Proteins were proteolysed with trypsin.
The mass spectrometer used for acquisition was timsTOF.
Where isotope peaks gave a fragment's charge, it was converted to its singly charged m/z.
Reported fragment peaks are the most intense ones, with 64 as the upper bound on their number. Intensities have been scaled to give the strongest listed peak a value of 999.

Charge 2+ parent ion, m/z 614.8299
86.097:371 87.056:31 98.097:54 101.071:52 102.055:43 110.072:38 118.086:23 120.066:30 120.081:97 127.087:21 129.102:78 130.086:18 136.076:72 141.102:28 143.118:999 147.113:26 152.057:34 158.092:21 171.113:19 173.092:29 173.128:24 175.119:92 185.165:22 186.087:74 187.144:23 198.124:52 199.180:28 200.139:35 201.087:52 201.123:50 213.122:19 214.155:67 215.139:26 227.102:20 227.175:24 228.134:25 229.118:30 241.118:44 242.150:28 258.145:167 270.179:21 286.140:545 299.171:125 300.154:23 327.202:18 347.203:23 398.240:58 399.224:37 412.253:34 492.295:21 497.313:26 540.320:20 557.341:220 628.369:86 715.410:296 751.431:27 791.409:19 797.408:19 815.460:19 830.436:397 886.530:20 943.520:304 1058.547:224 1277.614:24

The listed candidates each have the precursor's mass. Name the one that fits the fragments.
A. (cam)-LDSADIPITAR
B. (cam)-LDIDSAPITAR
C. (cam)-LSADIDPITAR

The answer is (cam)-LDIDSAPITAR, option B.

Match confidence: high, 85%
Fragment matches: 175.119 y1; 347.203 y3; 557.341 y5; 715.410 y7; 830.436 y8; 943.520 y9; 1058.547 y10; 171.113 b1; 286.140 b2; 399.224 b3; 158.092 y1-17; 143.118 a1; 258.145 a2; 173.092 internal-TA; 187.144 internal-IT-28; 201.123 internal-DI-28; 215.139 internal-IT; 229.118 internal-DI; 86.097 imm L/I